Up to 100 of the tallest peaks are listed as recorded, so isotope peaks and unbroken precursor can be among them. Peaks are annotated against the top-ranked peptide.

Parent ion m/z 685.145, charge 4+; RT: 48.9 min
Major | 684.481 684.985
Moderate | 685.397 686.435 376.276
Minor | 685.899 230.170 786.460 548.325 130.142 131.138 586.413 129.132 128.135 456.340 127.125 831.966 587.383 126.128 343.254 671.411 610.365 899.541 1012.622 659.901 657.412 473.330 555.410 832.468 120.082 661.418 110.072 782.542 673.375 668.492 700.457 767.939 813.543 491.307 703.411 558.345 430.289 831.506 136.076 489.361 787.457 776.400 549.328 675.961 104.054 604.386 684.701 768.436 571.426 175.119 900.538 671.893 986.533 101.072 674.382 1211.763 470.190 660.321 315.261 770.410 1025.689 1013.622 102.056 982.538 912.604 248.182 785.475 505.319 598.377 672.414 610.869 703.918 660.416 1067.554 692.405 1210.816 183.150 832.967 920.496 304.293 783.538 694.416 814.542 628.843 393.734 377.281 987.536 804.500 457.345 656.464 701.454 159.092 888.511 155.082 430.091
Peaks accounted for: 376.276 is y1 +K(+229.16), 491.307 is y2 +D, 548.325 is y3 +G, 661.418 is y4 +L, 831.506 is y6 +GL, 610.365 is b8(2+), 659.901 is b9(2+) +V, 703.411 is b10(2+) +S, 767.939 is b11(2+) +E, 831.966 is b12(2+) +Q, 888.511 is b13(2+) +I, 982.538 is b15(2+) +MG, 1067.554 is y19-17(2+), 694.416 is b10-18(2+), 101.072 is imm Q, 102.056 is imm E, 104.054 is imm M, 120.082 is imm F, 230.170 is intact tag, 126.128 is reporter, 127.125 is reporter, 128.135 is reporter, 129.132 is reporter, 130.142 is reporter, 131.138 is reporter, 377.281 is y1+i, 549.328 is y3+i, 610.869 is b8(2+)+i, 703.918 is b10(2+)+i, 768.436 is b11(2+)+i, 832.468 is b12(2+)+i, 832.967 is b12(2+)+2i
Proposed sequence: (+229.16)-K(+229.16)FVGGSGQVSEQIMGLLGDK(+229.16)
Confidence: high
PTMs: a TMT 6/10/11-plex tag on the N-terminus, a TMT 6/10/11-plex tag on K1 and a TMT 6/10/11-plex tag on K20
Elemental formula: C113[13C]12H208N27[15N]3O35S
Taxon: Rattus norvegicus
Neutral mass: 2736.551 Da
Looks chimeric with: (+229.16)-LLVLNPIK(+229.16) (2+, m/z 684.48): 456.340 is b2, 489.361 is y2, 555.410 is b3, 586.413 is y3, 668.492 is b4, 700.457 is y4, 813.543 is y5, 912.604 is y6, 1025.689 is y7

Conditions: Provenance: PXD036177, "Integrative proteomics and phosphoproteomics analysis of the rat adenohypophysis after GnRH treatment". Source species: Rattus norvegicus. Experimental condition: material: adenohypophysis; multiplexed conditions: negative control and GnRH (gonadorelin) treated. The peptides result from digestion with trypsin. Fragmentation was carried out by HCD, with Q Exactive HF as the instrument.